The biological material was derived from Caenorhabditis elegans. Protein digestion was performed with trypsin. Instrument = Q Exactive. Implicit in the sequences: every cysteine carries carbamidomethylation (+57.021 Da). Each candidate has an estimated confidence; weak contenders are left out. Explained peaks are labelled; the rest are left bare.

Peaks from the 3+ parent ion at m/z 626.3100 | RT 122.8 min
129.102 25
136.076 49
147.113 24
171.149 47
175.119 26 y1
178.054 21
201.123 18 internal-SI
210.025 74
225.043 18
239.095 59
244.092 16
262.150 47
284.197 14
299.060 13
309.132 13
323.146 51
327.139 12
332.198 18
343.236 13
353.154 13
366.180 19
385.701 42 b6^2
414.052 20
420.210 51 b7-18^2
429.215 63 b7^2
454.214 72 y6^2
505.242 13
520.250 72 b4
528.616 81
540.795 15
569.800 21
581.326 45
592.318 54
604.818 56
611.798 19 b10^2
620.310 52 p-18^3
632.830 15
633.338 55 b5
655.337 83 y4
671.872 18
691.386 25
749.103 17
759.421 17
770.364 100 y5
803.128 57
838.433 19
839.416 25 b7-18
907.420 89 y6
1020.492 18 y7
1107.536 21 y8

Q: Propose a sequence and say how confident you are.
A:
- TRFDLHSIHDWFFR (0.99)

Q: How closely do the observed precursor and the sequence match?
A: Referenced to the computed m/z of 626.3129, the error is -4.6 ppm.